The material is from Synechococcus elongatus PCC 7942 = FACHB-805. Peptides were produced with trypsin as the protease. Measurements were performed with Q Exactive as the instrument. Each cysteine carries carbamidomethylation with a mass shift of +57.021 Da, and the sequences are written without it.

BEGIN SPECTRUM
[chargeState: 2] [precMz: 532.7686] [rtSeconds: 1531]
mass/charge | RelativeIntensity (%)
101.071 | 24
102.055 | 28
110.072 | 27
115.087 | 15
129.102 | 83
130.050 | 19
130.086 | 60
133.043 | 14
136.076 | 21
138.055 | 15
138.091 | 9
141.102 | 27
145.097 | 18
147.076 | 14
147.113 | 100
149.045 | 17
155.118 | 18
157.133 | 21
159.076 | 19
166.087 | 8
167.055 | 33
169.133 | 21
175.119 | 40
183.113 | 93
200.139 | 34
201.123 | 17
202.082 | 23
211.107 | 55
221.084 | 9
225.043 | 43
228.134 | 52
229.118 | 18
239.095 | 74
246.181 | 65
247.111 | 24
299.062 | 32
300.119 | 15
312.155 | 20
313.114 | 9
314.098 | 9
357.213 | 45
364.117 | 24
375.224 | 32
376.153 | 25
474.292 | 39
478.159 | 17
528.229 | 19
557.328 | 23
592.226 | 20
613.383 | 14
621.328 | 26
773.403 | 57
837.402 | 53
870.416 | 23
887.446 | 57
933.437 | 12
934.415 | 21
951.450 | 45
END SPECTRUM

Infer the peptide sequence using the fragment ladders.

Neutral mass 1063.523 Da (precursor m/z 532.7686, 2+).

y-ion series, C-terminus onward, starting at 19.018 (water plus a proton):
y1 147.113: +128.095 = K
y2 246.181: +99.068 = V
y3 375.224: +129.043 = E
y4 474.292: +99.068 = V
y5 621.328: +147.036 = M(+15.99)
y7 837.402: +216.074 = maybe D + T, or E + S; order not shown
y8 951.450: +114.048 = N
Step from the last y ion to MH+: 113.08 = L/I

So far the sequence reads LN<gap 216.074>M(ox)VEVK, with masses in place of the unread parts. Mass does not tell L from I, so L stands for either.

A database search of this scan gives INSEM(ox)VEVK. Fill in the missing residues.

The gap of 216.074 is SE, calculated 216.075.
Its calculated mass is 1063.522 Da, and the precursor gives 1063.523.

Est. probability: 0.99
Fragment assignments:
* 102.055 = immonium E
* 129.102 = y(1)-H2O
* 130.086 = y(1)-NH3
* 147.113 = y(1)
* 200.139 = a(2)
* 211.107 = b(2)-NH3
* 228.134 = b(2)
* 246.181 = y(2)
* 357.213 = y(3)-H2O
* 364.117 = internal-SEM(ox)
* 375.224 = y(3)
* 376.153 = internal-EM(ox)V
* 474.292 = y(4)
* 478.159 = internal-NSEM(ox)
* 557.328 = y(5)-CH4SO
* 621.328 = y(5)
* 773.403 = y(7)-CH4SO
* 837.402 = y(7)
* 887.446 = y(8)-CH4SO
* 933.437 = y(8)-H2O
* 934.415 = y(8)-NH3
* 951.450 = y(8)